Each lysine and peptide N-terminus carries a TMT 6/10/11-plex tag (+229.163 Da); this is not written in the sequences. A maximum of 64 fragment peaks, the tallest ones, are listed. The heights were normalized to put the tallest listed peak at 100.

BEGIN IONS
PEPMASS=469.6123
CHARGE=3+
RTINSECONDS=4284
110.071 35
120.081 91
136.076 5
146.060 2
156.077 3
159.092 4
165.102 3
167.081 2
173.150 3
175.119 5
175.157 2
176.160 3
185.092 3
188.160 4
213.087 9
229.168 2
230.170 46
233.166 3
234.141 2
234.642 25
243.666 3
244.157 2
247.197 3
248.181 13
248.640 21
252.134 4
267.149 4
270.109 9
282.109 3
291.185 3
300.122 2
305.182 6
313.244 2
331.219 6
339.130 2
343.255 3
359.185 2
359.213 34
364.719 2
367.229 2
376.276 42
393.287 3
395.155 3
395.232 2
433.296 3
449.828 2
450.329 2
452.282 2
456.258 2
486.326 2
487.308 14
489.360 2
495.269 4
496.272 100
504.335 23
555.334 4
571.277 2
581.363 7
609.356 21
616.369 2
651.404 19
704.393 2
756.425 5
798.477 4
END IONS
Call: EHLFFQK [99%]
Modifications: only the fixed ones; Formula: C62[13C]8H105N13[15N]2O15; Monoisotopic mass: 1405.8124 Da; Precursor error: +1.9 ppm; Share of listed intensity explained: 74%; Backbone bonds with an ion: 6 of 6; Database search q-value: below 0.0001; From protein: Ribosomal protein S6 kinase alpha-5 (RPS6KA5, O75582); Residues whose order the peaks leave open: none
Assignments: [(110.071, "immonium H"), (120.081, "immonium F"), (230.170, "cleaved tag"), (244.157, "y2-NH3²⁺"), (248.640, "b2²⁺"), (305.182, "b3²⁺"), (331.219, "a1"), (359.213, "b1"), (376.276, "y1"), (486.326, "y2-H2O"), (487.308, "y2-NH3"), (496.272, "b2"), (504.335, "y2"), (581.363, "a3"), (609.356, "b3"), (651.404, "y3"), (756.425, "b4"), (798.477, "y4")]

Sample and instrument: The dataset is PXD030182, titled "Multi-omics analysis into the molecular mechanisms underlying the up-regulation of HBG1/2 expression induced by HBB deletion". Taxonomy: Homo sapiens. Sample details: strain: HUDEP2; material: cells; mixed conditions: wild type and HBB knockout. Protein cleavage by trypsin. MS instrument: LTQ Orbitrap | fragmentation: HCD.